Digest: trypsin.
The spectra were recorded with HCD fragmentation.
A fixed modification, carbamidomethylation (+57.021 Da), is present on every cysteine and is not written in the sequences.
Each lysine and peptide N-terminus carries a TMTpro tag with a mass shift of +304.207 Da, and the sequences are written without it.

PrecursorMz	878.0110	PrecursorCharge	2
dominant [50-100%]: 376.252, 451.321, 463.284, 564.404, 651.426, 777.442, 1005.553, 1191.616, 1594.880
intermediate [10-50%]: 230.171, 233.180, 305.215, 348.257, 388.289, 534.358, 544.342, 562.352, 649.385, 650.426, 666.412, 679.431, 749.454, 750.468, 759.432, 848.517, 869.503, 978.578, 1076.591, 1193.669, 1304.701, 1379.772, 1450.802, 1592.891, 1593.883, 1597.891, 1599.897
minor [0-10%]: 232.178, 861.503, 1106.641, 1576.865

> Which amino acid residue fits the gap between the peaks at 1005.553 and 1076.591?
Gap: 71.038 | Match: alanine (A) | Residue mass: 71.037

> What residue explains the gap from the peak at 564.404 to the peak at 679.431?
The match is aspartate (D): gap 115.027, residue mass 115.027.

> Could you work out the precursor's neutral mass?
(m/z − 1.00728) × 2 = 1754.007 Da.

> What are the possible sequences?
#1 ASVSQVEADLK: 0.99

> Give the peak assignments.
y2 564.40
y1 451.32
b9 1191.62
b5 777.44
b1 376.25
b2 463.28
b7 1005.55
b3 562.35
y4 750.47
cleaved tag 305.22
y3 679.43
b4 649.39
y8 1193.67
y6 978.58
b8 1076.59
a3 534.36
a1 348.26
b10 1304.70
b5-H2O 759.43
y10 1379.77
b3-H2O 544.34
precursor-NH3^2 869.50
y7 1106.64
y5-H2O 861.50

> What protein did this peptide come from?
Cytoskeleton-associated protein 4 (CKAP4, Q07065), residues 541 to 551.

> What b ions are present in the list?
b1, b2, b3, b4, b5, b7, b8, b9 and b10.

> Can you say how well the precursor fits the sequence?
Theoretical m/z = 878.0108, thus error = +0.2 ppm.

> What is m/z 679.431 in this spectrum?
m/z 679.431 is due to y3, that is, the last 3 residues (DLK), charge 1+.